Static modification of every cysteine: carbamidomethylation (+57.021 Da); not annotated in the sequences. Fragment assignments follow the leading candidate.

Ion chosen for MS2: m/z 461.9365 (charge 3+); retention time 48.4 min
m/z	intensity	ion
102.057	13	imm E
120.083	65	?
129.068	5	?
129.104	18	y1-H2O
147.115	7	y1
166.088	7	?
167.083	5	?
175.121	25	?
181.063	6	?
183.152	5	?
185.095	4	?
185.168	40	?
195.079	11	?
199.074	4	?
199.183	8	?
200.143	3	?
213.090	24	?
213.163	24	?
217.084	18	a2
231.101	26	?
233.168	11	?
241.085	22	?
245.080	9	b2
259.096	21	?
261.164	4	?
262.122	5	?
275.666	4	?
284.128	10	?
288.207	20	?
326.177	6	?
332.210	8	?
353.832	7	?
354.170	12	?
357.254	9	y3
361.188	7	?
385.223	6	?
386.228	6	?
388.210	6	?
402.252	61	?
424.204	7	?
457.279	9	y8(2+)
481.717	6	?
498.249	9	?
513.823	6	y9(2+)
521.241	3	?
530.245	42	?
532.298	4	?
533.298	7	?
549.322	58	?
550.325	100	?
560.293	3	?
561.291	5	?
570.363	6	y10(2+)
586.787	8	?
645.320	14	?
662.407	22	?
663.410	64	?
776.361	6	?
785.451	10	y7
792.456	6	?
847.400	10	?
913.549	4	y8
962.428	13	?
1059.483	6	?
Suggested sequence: DEILKADELPIK
Reliability: 0.90
Other contenders: nothing close
Modifications: none
Precursor error: +15.9 ppm
Bond coverage: 6 of 11
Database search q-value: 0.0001
Protein: Serine--tRNA ligase (serS, A0A1D2L135)
Location: 242-253
Precursor neutral mass: 1382.788 Da
Likely interfering peptide: VILPDAMFHGER [z=3] - y1 175.121, b2 213.163, y3 361.188, y4 498.249, y5 645.320, y6 776.361, y7 847.400, y8 962.428, y9 1059.483

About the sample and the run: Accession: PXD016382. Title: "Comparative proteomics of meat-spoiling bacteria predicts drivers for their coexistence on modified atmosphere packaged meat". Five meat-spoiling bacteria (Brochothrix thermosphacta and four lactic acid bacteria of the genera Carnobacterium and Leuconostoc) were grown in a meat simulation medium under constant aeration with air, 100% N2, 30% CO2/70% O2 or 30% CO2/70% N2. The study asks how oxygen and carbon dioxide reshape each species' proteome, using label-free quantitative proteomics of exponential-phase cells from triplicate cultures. Digestion was done with trypsin. Tandem mass spectra were obtained on Q Exactive HF-X by means of HCD fragmentation.